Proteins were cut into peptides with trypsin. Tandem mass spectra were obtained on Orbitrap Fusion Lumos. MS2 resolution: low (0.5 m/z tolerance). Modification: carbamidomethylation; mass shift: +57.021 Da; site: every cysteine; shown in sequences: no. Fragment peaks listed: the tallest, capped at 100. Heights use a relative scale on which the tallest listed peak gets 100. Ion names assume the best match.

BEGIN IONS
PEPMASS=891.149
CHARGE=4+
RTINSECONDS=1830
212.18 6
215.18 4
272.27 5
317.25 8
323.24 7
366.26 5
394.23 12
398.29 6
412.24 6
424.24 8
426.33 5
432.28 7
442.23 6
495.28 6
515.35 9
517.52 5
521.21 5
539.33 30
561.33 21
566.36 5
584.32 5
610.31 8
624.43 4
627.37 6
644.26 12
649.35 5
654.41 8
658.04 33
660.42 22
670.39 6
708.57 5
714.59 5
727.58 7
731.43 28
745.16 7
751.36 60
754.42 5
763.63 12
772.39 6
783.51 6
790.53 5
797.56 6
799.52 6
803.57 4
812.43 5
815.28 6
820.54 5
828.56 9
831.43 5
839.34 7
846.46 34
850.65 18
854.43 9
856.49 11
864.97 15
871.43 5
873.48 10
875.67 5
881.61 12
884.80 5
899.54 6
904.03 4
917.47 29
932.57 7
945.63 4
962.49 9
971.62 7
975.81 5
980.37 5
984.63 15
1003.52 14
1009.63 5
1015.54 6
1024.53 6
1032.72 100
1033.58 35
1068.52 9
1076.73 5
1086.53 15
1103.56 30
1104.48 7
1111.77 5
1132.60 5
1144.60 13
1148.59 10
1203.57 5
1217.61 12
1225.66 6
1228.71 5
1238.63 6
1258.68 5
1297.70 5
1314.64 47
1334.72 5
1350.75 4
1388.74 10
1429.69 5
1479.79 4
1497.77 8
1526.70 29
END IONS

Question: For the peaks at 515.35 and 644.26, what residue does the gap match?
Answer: Observed difference: 128.91. Matching residue: glutamate (E). Residue mass: 129.04.

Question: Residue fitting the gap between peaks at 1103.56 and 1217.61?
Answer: The distance between the peaks is 114.05, which fits the residue mass of asparagine (N), 114.04.

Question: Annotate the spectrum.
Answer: 317.25 -> y3 +AAR, 432.28 -> y4 +D, 561.33 -> y5 +E, 660.42 -> y6 +V, 731.43 -> y7 +A, 366.26 -> y7++, 846.46 -> y8 +D, 917.47 -> y9 +A, 1103.56 -> y11 +AD, 1217.61 -> y12 +N, 1314.64 -> y13 +P, 658.04 -> y13++, 1429.69 -> y14 +D, 1526.70 -> y15 +P, 984.63 -> y20++, 1068.52 -> y22++ +AP, 215.18 -> b2 +DV, 515.35 -> b5 +TQA, 644.26 -> b6 +E, 1003.52 -> b9 +TEE, 1258.68 -> b12 +TPG, 1497.77 -> b15 +PAA, 899.54 -> y9-H2O, 1015.54 -> y10-NH3, 426.33 -> b4-H2O, 627.37 -> b6-NH3, 856.49 -> b8-H2O, 1479.79 -> b15-H2O, 1032.72 -> y10 or y21++, 1086.53 -> b10-H2O or y11-NH3

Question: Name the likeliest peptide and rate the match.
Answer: DVTQAETEETPGPAAPPAGTDPDPNADADAVEDAAR, probability 99%

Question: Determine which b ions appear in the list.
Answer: b2, b5, b6, b9, b12 and b15.